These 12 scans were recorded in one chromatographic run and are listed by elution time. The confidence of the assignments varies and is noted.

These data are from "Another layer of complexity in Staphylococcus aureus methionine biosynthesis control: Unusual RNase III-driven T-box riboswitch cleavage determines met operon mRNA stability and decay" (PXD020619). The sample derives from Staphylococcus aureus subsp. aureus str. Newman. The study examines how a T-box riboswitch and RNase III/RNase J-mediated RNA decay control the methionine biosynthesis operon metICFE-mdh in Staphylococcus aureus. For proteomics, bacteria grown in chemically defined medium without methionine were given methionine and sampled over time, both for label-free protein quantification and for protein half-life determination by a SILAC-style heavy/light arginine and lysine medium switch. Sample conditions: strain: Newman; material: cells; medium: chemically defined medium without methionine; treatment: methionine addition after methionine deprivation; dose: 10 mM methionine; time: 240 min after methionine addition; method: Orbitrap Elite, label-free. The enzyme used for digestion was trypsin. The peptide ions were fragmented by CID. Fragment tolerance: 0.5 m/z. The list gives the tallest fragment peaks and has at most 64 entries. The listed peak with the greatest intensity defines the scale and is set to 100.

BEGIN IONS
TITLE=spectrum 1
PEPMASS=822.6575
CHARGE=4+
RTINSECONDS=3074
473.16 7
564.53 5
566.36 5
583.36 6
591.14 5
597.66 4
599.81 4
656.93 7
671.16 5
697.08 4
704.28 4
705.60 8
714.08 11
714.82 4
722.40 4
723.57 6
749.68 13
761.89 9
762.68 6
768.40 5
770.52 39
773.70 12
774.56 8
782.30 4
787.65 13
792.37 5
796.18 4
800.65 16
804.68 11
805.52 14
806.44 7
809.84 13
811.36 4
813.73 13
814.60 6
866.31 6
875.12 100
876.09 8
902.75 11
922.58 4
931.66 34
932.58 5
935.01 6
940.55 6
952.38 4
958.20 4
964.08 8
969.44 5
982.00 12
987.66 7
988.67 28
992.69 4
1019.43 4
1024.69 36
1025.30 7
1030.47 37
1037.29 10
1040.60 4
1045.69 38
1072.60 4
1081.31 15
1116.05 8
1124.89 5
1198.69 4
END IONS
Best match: AQQAAIKEEASANNLSDTSQEAQE(+57.02)IQEAKK
Probability correct: 0.25
Alternatives: AQQAAIKEEASANNLSDTSQEAQEIQEAK(+57.02)K, probability 0.20; AQQAAIKEEASANNLSDTSQE(+57.02)AQEIQEAKK, probability 0.10; AQQAAIKEEASANNLSDTSQEAQEIQE(+57.02)AKK, probability 0.10; anything else, probability 0.35
Assigned peaks under the best match:
1030.47	y8
875.12	y15(2+)
931.66	y16(2+)
988.67	y17(2+)
1045.69	y18(2+)
1081.31	y19(2+)
583.36	b6
969.44	b9
1040.60	b10
1198.69	b12
714.08	b14(2+)
770.52	b15(2+)
813.73	b16(2+)
773.70	y21(3+) or y13(2+)
902.75	y24(3+) or y7

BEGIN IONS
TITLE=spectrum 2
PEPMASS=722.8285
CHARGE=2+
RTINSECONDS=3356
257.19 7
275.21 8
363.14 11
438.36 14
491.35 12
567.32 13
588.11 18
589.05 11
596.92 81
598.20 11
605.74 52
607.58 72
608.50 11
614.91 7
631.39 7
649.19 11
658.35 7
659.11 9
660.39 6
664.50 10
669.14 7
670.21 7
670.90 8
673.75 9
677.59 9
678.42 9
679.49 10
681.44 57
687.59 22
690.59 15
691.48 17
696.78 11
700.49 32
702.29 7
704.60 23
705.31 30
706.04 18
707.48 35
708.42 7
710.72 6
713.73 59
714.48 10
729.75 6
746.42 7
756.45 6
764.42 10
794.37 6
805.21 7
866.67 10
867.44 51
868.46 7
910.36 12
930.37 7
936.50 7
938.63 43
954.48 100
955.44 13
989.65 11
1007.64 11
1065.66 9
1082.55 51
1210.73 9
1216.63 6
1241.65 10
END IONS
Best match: no peptide assigned

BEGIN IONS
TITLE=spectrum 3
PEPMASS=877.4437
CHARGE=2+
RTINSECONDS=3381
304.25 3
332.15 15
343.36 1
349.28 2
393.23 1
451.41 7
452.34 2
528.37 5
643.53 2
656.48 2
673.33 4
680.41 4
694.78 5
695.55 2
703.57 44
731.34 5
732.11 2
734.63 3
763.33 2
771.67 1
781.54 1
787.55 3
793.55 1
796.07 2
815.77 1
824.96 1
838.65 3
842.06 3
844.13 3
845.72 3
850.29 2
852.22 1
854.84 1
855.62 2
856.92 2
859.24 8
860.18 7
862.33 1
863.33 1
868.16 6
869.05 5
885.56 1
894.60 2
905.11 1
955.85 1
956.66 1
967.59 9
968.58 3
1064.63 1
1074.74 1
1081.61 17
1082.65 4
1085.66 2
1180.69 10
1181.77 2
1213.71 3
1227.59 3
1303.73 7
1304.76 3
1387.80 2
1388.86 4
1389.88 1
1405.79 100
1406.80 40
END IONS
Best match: YK(+57.02)PQVNSSINDYIR
Probability correct: 0.45
Alternatives: (+57.02)-YKPQVNSSINDYIR, probability 0.30; anything else, probability 0.25
Assigned peaks under the best match:
451.41	y3
680.41	y5
793.55	y6
967.59	y8
1081.61	y9
1180.69	y10
1405.79	y12
703.57	y12(2+)
349.28	b2
673.33	b5
787.55	b6
1303.73	b11
1388.86	y12-NH3
332.15	b2-NH3
656.48	b5-NH3
452.34	y3+i
968.58	y8+i
1082.65	y9+i
1181.77	y10+i
1304.76	b11+i
1389.88	y12-NH3+i
1406.80	y12+i

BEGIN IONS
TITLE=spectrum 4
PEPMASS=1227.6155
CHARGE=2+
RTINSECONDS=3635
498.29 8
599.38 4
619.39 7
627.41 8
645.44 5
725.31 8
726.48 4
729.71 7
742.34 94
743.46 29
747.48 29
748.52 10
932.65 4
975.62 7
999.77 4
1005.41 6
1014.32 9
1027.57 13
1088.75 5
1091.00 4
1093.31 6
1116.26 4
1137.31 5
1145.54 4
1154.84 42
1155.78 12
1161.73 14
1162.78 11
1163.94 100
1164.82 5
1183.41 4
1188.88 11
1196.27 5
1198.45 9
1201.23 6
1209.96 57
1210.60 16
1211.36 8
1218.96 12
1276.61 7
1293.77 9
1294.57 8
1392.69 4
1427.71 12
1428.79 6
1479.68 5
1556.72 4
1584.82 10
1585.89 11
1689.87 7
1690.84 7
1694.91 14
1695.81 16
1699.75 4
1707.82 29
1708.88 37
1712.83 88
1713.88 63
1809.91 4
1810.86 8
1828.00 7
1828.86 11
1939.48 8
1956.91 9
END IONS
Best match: RLVEEN(+0.98)GVEHEGELDRYPLAK
Probability correct: 0.99
Assigned peaks:
747.48	y6
975.62	y8
1161.73	y10
1427.71	y12
1556.72	y13
1712.83	y15
1828.00	y16
1956.91	y17
1093.31	y19(2+)
498.29	b4
627.41	b5
742.34	b6
1027.57	b9
1293.77	b11
1479.68	b13
1707.82	b15
932.65	b16(2+)
1014.32	b17(2+)
1154.84	b20(2+)
1694.91	y15-H2O
1695.81	y15-NH3
1809.91	y16-H2O
1810.86	y16-NH3
725.31	b6-NH3
1276.61	b11-NH3
1689.87	b15-H2O
599.38	a5
1218.96	precursor-H2O(2+)
726.48	b6-NH3+i
743.46	b6+i
748.52	y6+i
1162.78	y10+i
1294.57	b11+i
1428.79	y12+i
1708.88	b15+i
1713.88	y15+i

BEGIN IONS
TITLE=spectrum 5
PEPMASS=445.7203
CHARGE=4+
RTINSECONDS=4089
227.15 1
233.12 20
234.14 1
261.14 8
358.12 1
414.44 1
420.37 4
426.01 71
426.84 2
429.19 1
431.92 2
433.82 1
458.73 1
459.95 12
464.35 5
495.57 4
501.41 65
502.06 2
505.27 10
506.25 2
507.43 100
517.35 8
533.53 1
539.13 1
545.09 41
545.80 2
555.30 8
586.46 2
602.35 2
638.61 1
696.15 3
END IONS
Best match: FIEDNKN(+0.98)GFKEFYK
Probability correct: 0.85
Alternatives: FIEDN(+0.98)KNGFKEFYK, probability 0.05
Assigned peaks under the best match:
459.95	y7(2+)
517.35	y8(2+)
426.01	y10(3+)
696.15	y11(2+)
464.35	y11(3+)
507.43	y12(3+)
545.09	y13(3+)
261.14	b2
505.27	b4
233.12	a2
506.25	b4+i

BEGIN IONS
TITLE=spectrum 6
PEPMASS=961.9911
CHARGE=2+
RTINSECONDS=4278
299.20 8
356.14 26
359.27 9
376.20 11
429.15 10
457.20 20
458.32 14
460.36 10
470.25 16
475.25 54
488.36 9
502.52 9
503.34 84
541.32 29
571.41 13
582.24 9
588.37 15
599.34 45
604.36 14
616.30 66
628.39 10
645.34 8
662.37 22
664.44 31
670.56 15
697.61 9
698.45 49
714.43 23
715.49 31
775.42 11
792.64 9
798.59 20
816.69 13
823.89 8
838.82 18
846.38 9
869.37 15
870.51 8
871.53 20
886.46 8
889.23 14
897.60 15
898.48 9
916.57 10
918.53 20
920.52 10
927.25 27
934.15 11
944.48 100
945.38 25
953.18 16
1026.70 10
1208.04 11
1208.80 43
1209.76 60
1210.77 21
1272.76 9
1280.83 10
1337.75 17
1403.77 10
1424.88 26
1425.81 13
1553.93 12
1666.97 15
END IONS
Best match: not identified

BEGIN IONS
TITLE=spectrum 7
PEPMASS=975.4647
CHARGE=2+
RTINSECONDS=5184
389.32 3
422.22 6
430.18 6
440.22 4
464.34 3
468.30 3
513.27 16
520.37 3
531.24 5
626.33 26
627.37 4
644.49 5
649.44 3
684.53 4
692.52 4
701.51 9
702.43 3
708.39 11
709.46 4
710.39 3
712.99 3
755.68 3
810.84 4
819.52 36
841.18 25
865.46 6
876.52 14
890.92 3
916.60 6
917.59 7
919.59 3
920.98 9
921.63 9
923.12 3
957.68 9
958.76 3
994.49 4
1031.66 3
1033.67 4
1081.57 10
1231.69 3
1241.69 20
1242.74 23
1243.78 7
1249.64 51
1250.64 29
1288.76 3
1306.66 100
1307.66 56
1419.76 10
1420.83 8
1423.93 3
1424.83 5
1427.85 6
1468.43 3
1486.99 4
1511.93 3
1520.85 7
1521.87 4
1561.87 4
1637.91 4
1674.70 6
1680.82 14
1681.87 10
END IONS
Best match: (+57.02)-IVC(+57.02)TIGPASESEEMIEK
Probability correct: 0.70
Alternatives: anything else, probability 0.30
Assigned peaks:
389.32	y3
520.37	y4
649.44	y5
865.46	y7
994.49	y8
1081.57	y9
1249.64	y11
1306.66	y12
1419.76	y13
1520.85	y14
1680.82	y15
841.18	y15(2+)
430.18	b3
531.24	b4
644.49	b5
701.51	b6
1561.87	b14
1674.70	b15
1231.69	y11-H2O
1288.76	y12-H2O
513.27	b4-H2O
626.33	b5-H2O
702.43	b6+i
1250.64	y11+i
1307.66	y12+i
1420.83	y13+i
1521.87	y14+i
1681.87	y15+i

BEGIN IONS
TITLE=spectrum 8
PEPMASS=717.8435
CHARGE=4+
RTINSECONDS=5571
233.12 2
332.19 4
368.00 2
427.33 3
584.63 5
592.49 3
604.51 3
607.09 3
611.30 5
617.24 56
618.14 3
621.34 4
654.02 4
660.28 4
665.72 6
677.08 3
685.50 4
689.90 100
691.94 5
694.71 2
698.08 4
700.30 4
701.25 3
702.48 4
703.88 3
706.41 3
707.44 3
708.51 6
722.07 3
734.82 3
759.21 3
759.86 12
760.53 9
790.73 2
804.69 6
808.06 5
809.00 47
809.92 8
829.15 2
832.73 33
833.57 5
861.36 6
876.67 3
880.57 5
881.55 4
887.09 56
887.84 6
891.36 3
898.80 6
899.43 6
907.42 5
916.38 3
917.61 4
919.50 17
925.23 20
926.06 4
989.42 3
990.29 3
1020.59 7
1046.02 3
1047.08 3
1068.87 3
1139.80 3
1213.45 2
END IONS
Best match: LPYAFDALEPHFDKETMEIH(+57.02)HDR
Probability correct: 0.30
Alternatives: LPYAFDALEPHFDKETMEIHH(+57.02)DR, probability 0.15; LPYAFDALEPHFDK(+57.02)ETMEIHHDR, probability 0.10; anything else, probability 0.45
Assigned peaks under the best match:
621.34	y4
808.06	y12(2+)
925.23	y14(2+)
617.24	y14(3+)
989.42	y15(2+)
1046.02	y16(2+)
759.86	y18(3+)
809.00	y19(3+)
832.73	y20(3+)
887.09	y21(3+)
919.50	y22(3+)
707.44	b6
891.36	b8
1020.59	b9
760.53	b7-H2O

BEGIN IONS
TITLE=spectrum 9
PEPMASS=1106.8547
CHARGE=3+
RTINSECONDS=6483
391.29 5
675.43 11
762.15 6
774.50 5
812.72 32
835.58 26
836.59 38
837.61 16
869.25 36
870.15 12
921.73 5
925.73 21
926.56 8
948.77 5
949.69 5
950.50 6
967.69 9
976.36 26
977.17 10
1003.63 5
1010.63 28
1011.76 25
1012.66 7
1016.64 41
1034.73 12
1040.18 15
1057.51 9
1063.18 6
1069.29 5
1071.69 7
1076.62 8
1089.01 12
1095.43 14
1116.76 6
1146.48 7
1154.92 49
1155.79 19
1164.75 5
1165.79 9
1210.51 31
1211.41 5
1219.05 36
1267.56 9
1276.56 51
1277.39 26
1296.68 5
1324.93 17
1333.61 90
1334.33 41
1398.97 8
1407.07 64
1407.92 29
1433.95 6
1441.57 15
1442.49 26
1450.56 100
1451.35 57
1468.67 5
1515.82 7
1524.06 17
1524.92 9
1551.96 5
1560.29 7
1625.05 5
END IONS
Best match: LSAFSFNDQTGQATLITN(+0.98)EDENFVKDEQR
Probability correct: 0.45
Alternatives: LSAFSFNDQTGQATLITNEDEN(+0.98)FVKDEQR, probability 0.40
Assigned peaks under the best match:
675.43	y5
774.50	y6
1164.75	y9
869.25	y14(2+)
925.73	y15(2+)
976.36	y16(2+)
1154.92	y20(2+)
1219.05	y21(2+)
1276.56	y22(2+)
1333.61	y23(2+)
1407.07	y24(2+)
1450.56	y25(2+)
1524.06	y26(2+)
1016.64	y26(3+)
1040.18	y27(3+)
1296.68	b12
1468.67	b14
1095.43	y19-H2O(2+)
1267.56	y22-H2O(2+)
1441.57	y25-H2O(2+)
391.29	a4
967.69	y25(3+) or y16-H2O(2+)
1010.63	b9 or y26-H2O(3+)

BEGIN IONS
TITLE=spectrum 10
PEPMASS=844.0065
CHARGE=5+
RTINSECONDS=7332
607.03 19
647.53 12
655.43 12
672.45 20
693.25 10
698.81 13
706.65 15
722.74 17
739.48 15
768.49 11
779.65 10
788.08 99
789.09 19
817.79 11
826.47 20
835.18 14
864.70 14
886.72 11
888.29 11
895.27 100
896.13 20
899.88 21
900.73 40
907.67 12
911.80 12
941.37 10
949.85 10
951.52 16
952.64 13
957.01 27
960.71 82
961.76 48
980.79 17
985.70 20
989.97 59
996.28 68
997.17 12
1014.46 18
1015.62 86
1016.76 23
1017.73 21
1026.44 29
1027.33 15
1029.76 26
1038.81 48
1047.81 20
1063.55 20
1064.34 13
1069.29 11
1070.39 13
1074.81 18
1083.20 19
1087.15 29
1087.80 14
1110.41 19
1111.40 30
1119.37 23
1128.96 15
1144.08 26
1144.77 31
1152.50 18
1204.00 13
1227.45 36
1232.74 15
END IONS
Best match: MEIYADYAATTPVKPEVVDAMMTIYNSHYGNPSSIHAK at M+1
Probability correct: 0.55
Alternatives: MEIYADYAATTPVKPEVVDAMMTIYNSHYGN(+0.98)PSSIHAK, probability 0.20; MEIYADYAATTPVKPEVVDAMMTIYN(+0.98)SHYGNPSSIHAK, probability 0.15
Assigned peaks under the best match:
739.48	y7
788.08	y14(2+)
895.27	y16(2+)
960.71	y17(2+)
826.47	b15(2+)
989.97	b18(2+)
1047.81	b19(2+)
1083.20	b20(2+)
1111.40	b10-H2O

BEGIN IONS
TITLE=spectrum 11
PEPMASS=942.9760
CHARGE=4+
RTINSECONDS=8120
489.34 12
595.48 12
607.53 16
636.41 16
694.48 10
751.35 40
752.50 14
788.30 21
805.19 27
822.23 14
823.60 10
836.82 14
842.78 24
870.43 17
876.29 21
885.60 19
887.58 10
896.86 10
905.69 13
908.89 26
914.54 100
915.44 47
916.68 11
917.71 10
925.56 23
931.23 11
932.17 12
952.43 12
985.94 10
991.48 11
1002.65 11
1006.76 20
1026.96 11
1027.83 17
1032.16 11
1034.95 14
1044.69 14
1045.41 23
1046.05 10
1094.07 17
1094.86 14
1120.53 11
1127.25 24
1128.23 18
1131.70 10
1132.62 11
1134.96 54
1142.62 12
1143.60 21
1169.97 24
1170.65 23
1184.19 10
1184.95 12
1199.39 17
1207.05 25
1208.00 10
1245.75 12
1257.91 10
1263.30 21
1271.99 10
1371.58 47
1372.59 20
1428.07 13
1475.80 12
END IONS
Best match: LNIVNQGLLDPEKYKNANEEELTDIYDFVQSR at M+1
Probability correct: 0.45
Alternatives: LN(+0.98)IVNQGLLDPEKYKNANEEELTDIYDFVQSR, probability 0.10; LNIVNQGLLDPEKYKN(+0.98)ANEEELTDIYDFVQSR, probability 0.10; LNIVN(+0.98)QGLLDPEKYKNANEEELTDIYDFVQSR, probability 0.10; anything else, probability 0.25
Assigned peaks under the best match:
489.34	y4
636.41	y5
751.35	y6
914.54	y7
1142.62	y9
1143.60	y29(3+)
1207.05	b21(2+)
1263.30	b22(2+)
1371.58	b24(2+)
1428.07	b25(2+)
752.50	y6+i
915.44	y7+i

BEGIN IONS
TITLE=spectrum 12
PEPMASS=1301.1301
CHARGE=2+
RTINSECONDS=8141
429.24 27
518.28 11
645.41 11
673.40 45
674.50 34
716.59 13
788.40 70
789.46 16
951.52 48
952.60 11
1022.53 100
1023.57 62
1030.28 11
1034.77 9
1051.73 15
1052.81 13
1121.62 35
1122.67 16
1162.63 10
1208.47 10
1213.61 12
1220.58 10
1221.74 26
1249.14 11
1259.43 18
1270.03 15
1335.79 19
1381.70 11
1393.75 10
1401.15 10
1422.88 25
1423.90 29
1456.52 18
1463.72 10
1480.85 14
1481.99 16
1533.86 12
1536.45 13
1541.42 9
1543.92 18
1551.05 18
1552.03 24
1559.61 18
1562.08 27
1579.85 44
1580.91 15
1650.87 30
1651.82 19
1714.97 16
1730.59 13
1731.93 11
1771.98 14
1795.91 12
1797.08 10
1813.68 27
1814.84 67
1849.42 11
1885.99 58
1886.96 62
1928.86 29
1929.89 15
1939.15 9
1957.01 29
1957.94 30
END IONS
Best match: VVADIFAN(+0.98)GYQSDVVAYDPFPNAK
Probability correct: 0.45
Alternatives: VVADIFANGYQ(+0.98)SDVVAYDPFPNAK, probability 0.10; anything else, probability 0.45
Assigned peaks under the best match:
429.24	y4
673.40	y6
788.40	y7
951.52	y8
1022.53	y9
1121.62	y10
1220.58	y11
1335.79	y12
1422.88	y13
1551.05	y14
1885.99	y17
1957.01	y18
645.41	b6
716.59	b7
1051.73	b10
1381.70	b13
1480.85	b14
1579.85	b15
1650.87	b16
1928.86	b18
1533.86	y14-NH3
1162.63	b11-NH3
1463.72	b14-NH3
1795.91	b17-H2O
789.46	y7+i
952.60	y8+i
1023.57	y9+i
1122.67	y10+i
1481.99	b14+i
1580.91	b15+i
1651.82	b16+i
1797.08	b17-H2O+i
1886.96	y17+i
1929.89	b18+i
1957.94	y18+i